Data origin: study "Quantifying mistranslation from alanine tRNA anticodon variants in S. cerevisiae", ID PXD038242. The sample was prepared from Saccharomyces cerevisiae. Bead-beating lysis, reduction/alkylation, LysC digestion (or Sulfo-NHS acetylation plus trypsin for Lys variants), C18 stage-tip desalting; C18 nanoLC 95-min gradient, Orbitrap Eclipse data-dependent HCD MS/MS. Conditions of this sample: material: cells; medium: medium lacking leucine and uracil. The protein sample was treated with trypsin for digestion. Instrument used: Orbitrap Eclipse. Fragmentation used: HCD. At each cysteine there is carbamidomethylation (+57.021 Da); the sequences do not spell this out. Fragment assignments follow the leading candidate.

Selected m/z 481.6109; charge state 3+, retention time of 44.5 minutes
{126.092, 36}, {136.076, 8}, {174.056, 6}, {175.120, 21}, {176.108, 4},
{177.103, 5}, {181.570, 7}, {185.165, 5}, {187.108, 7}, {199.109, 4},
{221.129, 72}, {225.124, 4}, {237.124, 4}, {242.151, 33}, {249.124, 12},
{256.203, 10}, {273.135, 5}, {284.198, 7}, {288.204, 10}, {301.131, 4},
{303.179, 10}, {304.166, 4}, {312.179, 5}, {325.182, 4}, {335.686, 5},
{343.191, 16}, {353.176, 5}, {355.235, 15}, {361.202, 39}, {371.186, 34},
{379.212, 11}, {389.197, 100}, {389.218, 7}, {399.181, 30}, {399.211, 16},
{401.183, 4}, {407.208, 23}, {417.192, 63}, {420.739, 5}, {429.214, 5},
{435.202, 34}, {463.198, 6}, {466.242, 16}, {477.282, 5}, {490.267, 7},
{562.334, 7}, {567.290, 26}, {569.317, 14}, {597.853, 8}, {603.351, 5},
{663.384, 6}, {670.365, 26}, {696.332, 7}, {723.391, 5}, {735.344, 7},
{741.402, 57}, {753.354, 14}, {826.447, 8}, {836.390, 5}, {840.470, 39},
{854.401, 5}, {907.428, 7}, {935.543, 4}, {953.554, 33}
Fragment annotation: imm K(ac)-NH3 126.09, y1+ 175.12, a2+ 221.13, b4-NH3++ 237.12, b2+ 249.12, int(LVA) 284.20, y2+ 312.18, y5++ 335.69, int(AK[Acetyl]L) 355.24, int(FAK[Acetyl]) 389.22, y3+ 399.21, y7++ 420.74, y8++ 477.28, b4+ 490.27, y9++ 562.33, y4+ 569.32, y10++ 597.85, b5+ 603.35, y5+ 670.37, y6-H2O+ 723.39, y6+ 741.40, y7+ 840.47, y8-H2O+ 935.54, y8+ 953.55
Proposed sequence: TFAK[Acetyl]LVATK[Acetyl]SHR
Certainty: 0.90
Modifications: acetylation on K4 and acetylation on K9
Elemental formula: C65H107N19O18
Error: +4.7 ppm
Bonds covered: 10 of 11
Protein match: Protein SDS23 (SDS23, P53172)
Residues: 369-380
Precursor neutral mass: 1441.811 Da